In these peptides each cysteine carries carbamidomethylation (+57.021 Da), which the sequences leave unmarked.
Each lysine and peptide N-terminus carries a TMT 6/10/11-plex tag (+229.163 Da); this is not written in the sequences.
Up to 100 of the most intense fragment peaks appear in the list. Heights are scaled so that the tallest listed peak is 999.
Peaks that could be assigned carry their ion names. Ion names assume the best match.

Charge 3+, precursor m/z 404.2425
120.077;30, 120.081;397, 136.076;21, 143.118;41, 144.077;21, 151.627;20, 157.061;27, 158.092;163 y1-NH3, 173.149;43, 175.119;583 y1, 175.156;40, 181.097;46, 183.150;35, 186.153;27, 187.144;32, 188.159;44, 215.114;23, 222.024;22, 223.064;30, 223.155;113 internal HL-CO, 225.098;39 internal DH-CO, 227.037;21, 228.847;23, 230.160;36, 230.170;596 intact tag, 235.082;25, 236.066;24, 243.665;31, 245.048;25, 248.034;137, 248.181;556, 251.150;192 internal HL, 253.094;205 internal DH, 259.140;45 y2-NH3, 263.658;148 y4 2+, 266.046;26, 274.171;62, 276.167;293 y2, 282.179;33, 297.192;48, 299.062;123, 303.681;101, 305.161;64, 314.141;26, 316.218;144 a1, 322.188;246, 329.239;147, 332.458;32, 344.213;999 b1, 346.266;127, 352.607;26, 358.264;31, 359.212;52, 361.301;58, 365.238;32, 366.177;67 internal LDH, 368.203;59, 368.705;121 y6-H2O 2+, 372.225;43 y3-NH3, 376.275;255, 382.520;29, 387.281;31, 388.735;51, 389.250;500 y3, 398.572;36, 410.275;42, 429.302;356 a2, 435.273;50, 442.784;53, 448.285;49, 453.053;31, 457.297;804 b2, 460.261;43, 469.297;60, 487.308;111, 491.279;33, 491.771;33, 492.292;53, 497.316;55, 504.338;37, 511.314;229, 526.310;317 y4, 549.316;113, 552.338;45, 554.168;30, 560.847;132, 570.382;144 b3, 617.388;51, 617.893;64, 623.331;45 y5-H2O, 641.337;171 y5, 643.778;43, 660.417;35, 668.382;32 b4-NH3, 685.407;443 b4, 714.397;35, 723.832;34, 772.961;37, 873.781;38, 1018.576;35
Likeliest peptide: NLLDHLTR (firm, 99%)
Modifications: only the fixed ones
Molecular formula: C50[13C]4H92N15[15N]O15
Monoisotopic mass: 1209.7033 Da
Error: +2.0 ppm
Cleavages seen: 7 of 7
Species: Homo sapiens
Order taken from the database: none

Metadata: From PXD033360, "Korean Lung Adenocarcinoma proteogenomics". Sample: Homo sapiens. Conditions of this sample: material: lung tissue; clinical group: never-smoker lung adenocarcinoma without EGFR or ALK alteration; extract: tryptic peptides, high-pH reversed-phase fraction, global proteome; fraction: 17. Digestion of the proteins employed trypsin. Run on Q Exactive, fragmented with HCD.